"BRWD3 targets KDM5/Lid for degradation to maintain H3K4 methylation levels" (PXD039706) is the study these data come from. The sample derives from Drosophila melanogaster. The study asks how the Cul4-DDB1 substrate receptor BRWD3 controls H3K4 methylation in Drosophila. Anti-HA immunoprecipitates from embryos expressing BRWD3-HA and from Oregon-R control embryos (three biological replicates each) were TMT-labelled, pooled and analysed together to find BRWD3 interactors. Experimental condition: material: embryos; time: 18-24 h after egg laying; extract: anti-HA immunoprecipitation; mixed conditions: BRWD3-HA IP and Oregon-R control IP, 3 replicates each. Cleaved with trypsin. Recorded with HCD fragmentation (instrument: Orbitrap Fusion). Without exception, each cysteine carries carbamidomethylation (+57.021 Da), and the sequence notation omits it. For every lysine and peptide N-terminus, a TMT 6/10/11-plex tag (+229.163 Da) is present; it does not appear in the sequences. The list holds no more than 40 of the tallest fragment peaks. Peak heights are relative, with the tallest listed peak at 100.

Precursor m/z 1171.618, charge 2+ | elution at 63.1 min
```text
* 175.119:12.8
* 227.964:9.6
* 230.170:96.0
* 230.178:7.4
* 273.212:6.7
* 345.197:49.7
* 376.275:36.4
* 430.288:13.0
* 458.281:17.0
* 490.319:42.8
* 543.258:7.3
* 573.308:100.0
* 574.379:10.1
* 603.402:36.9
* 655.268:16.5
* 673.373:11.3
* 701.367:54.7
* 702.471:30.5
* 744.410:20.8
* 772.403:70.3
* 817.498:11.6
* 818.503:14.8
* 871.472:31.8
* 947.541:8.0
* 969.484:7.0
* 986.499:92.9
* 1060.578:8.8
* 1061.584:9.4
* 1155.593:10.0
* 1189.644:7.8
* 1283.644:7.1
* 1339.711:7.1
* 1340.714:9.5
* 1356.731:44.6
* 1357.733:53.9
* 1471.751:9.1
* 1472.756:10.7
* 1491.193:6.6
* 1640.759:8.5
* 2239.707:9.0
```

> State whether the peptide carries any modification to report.
No modification to report.

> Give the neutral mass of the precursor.
Applying (m/z − 1.00728) × 2 yields 2341.221 Da.

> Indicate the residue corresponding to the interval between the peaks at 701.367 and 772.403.
The gap comes to 71.036. The residue that fits is alanine (A), residue mass 71.037.

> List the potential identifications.
DIDQAVDPAQNEDVLNK
ID confidence: 99%

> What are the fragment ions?
230.170 is cleaved tag; 345.197 is b1; 376.275 is y1; 430.288 is a2; 458.281 is b2; 490.319 is y2; 573.308 is b3; 603.402 is y3; 655.268 is int PAQNED; 673.373 is a4; 701.367 is b4; 702.471 is y4; 744.410 is a5; 772.403 is b5; 817.498 is y5; 871.472 is b6; 986.499 is b7; 1060.578 is y7; 1061.584 is y7 iso1; 1339.711 is y10-NH3; 1340.714 is y10-NH3 iso1; 1356.731 is y10; 1357.733 is y10 iso1; 1471.751 is y11; 1472.756 is y11 iso1; 1640.759 is b13

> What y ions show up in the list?
y1, y2, y3, y4, y5, y7, y10 and y11.

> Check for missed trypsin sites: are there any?
It has none.